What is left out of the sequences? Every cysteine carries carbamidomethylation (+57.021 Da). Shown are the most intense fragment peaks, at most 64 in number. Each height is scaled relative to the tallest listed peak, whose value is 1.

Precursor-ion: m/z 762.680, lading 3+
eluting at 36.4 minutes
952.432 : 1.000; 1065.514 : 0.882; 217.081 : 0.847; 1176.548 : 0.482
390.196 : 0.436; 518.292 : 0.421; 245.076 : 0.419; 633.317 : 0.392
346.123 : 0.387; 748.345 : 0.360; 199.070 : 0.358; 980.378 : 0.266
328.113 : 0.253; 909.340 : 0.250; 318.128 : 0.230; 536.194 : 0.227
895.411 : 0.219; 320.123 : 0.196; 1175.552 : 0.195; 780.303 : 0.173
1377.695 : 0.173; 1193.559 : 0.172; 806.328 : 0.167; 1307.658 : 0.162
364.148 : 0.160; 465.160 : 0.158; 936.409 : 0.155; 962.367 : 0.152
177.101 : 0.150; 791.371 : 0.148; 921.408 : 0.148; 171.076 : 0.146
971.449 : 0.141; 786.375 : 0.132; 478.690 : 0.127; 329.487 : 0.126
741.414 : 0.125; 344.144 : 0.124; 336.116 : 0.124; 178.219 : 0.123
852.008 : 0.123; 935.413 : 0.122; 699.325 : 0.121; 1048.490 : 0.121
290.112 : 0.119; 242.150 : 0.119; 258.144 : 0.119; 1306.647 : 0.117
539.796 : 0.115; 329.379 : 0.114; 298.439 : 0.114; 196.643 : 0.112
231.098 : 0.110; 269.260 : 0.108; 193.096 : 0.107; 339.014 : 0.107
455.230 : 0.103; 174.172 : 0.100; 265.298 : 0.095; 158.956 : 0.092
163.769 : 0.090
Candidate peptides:
* TN(deam)EVDGYEALQLGFDDKNEK [0.98]
Formula: C98H148N24O39
Theoretical neutral mass: 2285.0336 Da
Bond coverage: 12 of 19
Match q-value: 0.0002
Residues the ladder does not order: T1-N2, V4-Y7, L10-Q11, N18-K20
Marked peaks:
ion	m/z
b2-H2O	199.070
b2	217.081
int. LQ	242.150
int. N(deam)E	245.076
y2-H2O	258.144
a3	318.128
int. GFD	320.123
b3-H2O	328.113
int. DGY	336.116
int. N(deam)EV	344.144
b3	346.123
int. YEA	364.148
y3	390.196
int. DGYE	465.160
y4	518.292
y5	633.317
y6	748.345
b7	780.303
y7	895.411
b8	909.340
y8-NH3	935.413
y8	952.432
b9-H2O	962.367
b9	980.378
y9-NH3	1048.490
y9	1065.514
y10-H2O	1175.552
y10-NH3	1176.548
y11	1306.647
y11 isotope	1307.658
y12	1377.695

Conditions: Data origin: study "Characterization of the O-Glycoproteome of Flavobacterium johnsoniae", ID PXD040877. The sample derives from Flavobacterium johnsoniae UW101. The sample: strain: UW101; material: soluble fraction; extract: SDS-PAGE gel bands, trypsin digest. The proteins were cleaved with trypsin. Tandem mass spectra were obtained on Orbitrap Fusion Lumos.